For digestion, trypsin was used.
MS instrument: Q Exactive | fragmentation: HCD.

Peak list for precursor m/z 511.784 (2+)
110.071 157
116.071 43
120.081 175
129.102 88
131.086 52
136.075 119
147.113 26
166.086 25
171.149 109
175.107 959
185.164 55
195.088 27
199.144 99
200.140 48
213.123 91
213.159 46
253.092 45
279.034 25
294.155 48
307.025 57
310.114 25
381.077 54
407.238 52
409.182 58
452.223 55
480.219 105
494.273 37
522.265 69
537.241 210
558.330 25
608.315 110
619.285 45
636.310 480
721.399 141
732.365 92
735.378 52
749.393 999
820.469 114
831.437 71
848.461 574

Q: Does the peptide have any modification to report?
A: No.

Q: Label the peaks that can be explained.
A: 749.393 (b7+), 175.107 (y2+), 848.461 (b8+), 636.310 (b6+), 537.241 (b5+), 110.071 (Imm-H), 721.399 (a7+), 820.469 (a8+), 608.315 (a6+), 171.149 (int. VV-CO), 480.219 (b4+), 199.144 (int. VV), 732.365 (b7-NH3+), 831.437 (b8-NH3+), 409.182 (int. DHGV), 185.164 (int. VL-CO), 452.223 (a4+), 407.238 (int. HGVL), 294.155 (int. HGV), 200.140 (a2+), 213.159 (int. VL), 253.092 (int. DH), 619.285 (b6-NH3+), 195.088 (int. HG), 310.114 (int. DHG)

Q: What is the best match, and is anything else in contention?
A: NLDHGVLVVG 99%

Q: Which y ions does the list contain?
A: y2.